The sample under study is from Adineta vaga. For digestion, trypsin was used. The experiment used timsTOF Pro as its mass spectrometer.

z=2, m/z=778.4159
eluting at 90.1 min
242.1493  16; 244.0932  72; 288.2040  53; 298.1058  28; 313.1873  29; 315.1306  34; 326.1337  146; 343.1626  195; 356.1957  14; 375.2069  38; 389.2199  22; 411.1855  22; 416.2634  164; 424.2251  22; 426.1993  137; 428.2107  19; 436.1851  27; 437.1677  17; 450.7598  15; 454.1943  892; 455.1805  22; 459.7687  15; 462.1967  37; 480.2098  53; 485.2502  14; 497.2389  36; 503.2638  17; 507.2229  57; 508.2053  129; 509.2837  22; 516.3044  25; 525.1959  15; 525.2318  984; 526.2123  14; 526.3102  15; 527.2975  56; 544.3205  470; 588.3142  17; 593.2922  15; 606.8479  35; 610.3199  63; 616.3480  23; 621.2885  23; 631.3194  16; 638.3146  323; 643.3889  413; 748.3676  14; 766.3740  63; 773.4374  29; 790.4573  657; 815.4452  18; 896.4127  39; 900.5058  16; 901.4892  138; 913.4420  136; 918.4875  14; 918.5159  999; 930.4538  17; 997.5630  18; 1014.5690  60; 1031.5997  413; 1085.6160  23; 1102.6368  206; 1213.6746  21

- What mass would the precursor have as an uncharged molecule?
  Computed: 1554.817 Da. Method: (m/z − 1.00728) × 2.

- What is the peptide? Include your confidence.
  [Gln->pyro-Glu]-QVDQAIQFVQQIR (prob. 0.99)

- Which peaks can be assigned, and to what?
  918.5159 = y7+, 525.2318 = b5+, 454.1943 = b4+, 790.4573 = y6+, 544.3205 = y4+, 643.3889 = y5+, 1031.5997 = y8+, 638.3146 = b6+, 1102.6368 = y9+, 343.1626 = int VDQ, 416.2634 = y3+, 326.1337 = b3+, 901.4892 = y7-NH3+, 426.1993 = a4+, 913.4420 = b8+, 508.2053 = b5-NH3+, 244.0932 = int DQ, 610.3199 = a6+, 766.3740 = b7+, 1014.5690 = y8-NH3+, 507.2229 = b5-H2O+, 527.2975 = y4-NH3+, 288.2040 = y2+, 896.4127 = b8-NH3+, 497.2389 = a5+, 315.1306 = int DQA, 773.4374 = y6-NH3+, 313.1873 = int QAI, 436.1851 = b4-H2O+, 516.3044 = y8++, 621.2885 = b6-NH3+, 1085.6160 = y9-NH3+, 389.2199 = int IQF, 1213.6746 = y10-NH3+, 503.2638 = int QFVQ, 437.1677 = b4-NH3+, 242.1493 = int IQ, 526.3102 = y4-H2O+, 356.1957 = int VQQ, 748.3676 = b7-H2O+